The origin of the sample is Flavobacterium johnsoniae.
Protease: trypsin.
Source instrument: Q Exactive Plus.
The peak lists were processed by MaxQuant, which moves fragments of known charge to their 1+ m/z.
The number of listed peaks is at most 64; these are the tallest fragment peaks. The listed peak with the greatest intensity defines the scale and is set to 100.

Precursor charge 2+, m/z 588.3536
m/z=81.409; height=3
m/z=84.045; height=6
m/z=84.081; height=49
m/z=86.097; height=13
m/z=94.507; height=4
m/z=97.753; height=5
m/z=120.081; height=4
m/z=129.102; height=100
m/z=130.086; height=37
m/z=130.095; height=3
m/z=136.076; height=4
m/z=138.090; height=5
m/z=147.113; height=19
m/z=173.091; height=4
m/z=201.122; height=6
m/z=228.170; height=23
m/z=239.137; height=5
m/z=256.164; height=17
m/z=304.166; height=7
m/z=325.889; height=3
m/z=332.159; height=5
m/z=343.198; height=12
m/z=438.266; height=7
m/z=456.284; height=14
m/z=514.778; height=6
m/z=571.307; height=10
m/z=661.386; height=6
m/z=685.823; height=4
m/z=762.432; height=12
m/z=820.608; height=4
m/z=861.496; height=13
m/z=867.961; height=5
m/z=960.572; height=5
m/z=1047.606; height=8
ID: KSVVTGAISSVK - 99%
Modified residues: none
Calculated monoisotopic mass: 1174.6921 Da
Error: +0.4 ppm
Matched intensity: 70%
Bond coverage: 6 of 11
Taxon: Flavobacterium johnsoniae
Neutral mass: 1174.693 Da
Order not fixed by the main ion series: G6-V11
Annotated peaks:
147.113 y_1 +K
661.386 y_7
762.432 y_8 +T
861.496 y_9 +V
960.572 y_10 +V
1047.606 y_11 +S
129.102 y_1-H2O
130.086 y_1-NH3
228.170 y_2-H2O
343.198 internal TGAI
84.081 immonium K-NH3
86.097 immonium L/I